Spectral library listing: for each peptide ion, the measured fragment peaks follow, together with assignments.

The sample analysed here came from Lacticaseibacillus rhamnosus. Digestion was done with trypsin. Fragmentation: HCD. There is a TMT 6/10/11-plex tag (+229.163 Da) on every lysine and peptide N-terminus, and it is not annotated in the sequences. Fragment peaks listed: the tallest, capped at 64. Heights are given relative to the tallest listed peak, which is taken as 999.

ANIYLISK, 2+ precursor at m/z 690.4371
122.813 102
122.818 143
122.827 126
122.840 120
133.135 46
151.623 136
151.636 142
176.159 96
190.345 154
191.891 158
191.902 138
191.920 186
191.931 85
191.943 102
202.007 81
207.081 79
228.894 257
230.156 115
230.170 821 whole tag
248.619 118
250.637 176
250.664 210
250.678 101
250.699 124
273.212 86 a1
301.207 300 b1
333.299 89
341.196 99
345.801 85
376.277 244 y1
415.251 311 b2
463.307 492 y2
477.179 96
487.263 183
487.303 113
487.342 112
491.314 360
500.341 163 a3
528.334 348 b3
576.392 328 y3
681.429 84 prec-H2O 2+
681.925 257 prec-NH3 2+
761.370 255
767.492 144
767.625 311
804.483 357 b5
852.536 422 y5
917.566 284 b6
1004.599 89 b7
1049.088 90
1079.673 297 y7
1150.710 164
1160.346 92
1205.743 87
1221.738 451
1222.741 999
1325.544 180
1353.552 136
1364.696 103
1411.364 123
Confidence in the match: high, 99%

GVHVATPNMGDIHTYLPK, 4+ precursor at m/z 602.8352
110.071 400 Imm-H
122.828 109
122.839 227
122.845 140
122.853 104
123.176 96
150.427 120
150.457 96
151.638 105
151.652 225
151.660 117
151.672 106
161.659 106
190.353 149
191.890 115
191.912 104
191.932 304
191.945 202
191.962 182
214.155 488
228.886 376
230.421 95
242.150 221
248.166 194
248.624 130
250.684 180
250.702 210
251.150 98
262.164 832 b3 2+
297.700 163
311.697 526 b4 2+
322.189 205
331.366 121
347.217 340 b5 2+
376.277 261 y1
386.261 243 b2
388.735 197 b6-H2O 2+
397.740 175 b6 2+
473.329 999 y2
487.278 204
487.321 231
491.332 157
491.384 309
523.320 570 b3
530.351 230
534.266 179
622.384 162 b4
645.826 140 b11-H2O 2+
652.455 117
749.477 256 y4
761.360 199
767.763 518
794.475 120 b6
807.936 180 y12 2+
808.432 249 y12 2+ isotope
849.409 160
850.529 218 y5
963.495 110
1237.047 102
1325.325 136
1353.611 156
1427.972 122
1670.978 152
2032.317 200
Confidence in the match: high, 99%

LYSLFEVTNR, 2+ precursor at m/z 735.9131
120.081 153 Imm-F
121.316 141
122.810 226
122.820 306
122.834 324
122.847 238
122.852 175
124.069 151
150.287 195
150.610 164
151.628 177
151.648 300
175.119 415 y1
190.351 209
190.359 152
190.391 220
191.901 201
191.929 421
191.951 259
212.379 167
228.889 688
230.170 759 whole tag
237.741 213
246.301 200
250.612 238
250.681 565
250.710 148
250.717 155
315.259 364 a1
343.253 406 b1
344.711 164
355.712 207
372.244 174
427.010 175
487.257 250
487.330 476
489.279 263 y4
491.225 229
491.268 167
491.341 617
506.318 231 b2
593.351 211 b3
634.607 276
706.437 306 b4
713.896 236
761.427 444
767.482 204
767.706 781
853.010 252
965.507 244 y8
982.543 488 b6
1049.101 202
1081.618 215 b7
1128.569 517 y9
1161.041 268
1242.655 207
1312.694 335
1313.689 999
1325.225 197
1325.406 390
1353.668 249
1375.738 201
1411.223 223
Confidence in the match: high, 99%